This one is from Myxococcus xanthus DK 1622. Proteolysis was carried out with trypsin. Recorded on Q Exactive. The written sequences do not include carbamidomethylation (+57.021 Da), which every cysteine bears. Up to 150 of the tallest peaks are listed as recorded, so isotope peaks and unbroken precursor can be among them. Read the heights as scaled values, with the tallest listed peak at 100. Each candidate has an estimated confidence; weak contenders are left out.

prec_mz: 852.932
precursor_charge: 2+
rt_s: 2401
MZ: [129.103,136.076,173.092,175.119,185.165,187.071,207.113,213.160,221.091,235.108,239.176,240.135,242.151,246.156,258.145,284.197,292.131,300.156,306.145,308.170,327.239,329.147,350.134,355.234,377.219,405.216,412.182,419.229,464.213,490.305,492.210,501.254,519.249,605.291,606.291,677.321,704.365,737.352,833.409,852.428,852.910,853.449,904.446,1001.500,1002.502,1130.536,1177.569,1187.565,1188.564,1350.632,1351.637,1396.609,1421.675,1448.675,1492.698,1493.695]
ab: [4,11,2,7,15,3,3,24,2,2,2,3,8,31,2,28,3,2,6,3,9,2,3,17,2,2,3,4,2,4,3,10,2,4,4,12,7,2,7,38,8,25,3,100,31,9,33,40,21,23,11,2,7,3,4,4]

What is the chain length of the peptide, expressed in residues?
The peptide is 18 residues long.

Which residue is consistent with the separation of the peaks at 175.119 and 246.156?
The spacing of 71.037 matches alanine (A), whose residue mass is 71.037.

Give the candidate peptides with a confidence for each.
{"LVAAYGEPAGVASTGDAR": "very high, 99%"}

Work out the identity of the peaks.
136.076 (immonium Y) | 175.119 (y1) | 185.165 (a2) | 187.071 (internal GE) | 207.113 (internal AY-CO) | 213.160 (b2) | 221.091 (internal YG) | 235.108 (internal AY) | 240.135 (internal VAS-H2O) | 242.151 (internal VAA) | 246.156 (y2) | 258.145 (internal VAS) | 284.197 (b3) | 292.131 (internal AYG) | 306.145 (internal AAY) | 327.239 (a4) | 350.134 (internal YGE) | 355.234 (b4) | 405.216 (internal VAAY) | 501.254 (y11 2+) | 519.249 (y5) | 606.291 (y6) | 677.321 (y7) | 704.365 (b7) | 833.409 (y9) | 904.446 (y10) | 1001.500 (y11) | 1002.502 (y11 isotope) | 1130.536 (y12) | 1187.565 (y13) | 1188.564 (y13 isotope) | 1350.632 (y14) | 1351.637 (y14 isotope) | 1421.675 (y15) | 1492.698 (y16) | 1493.695 (y16 isotope)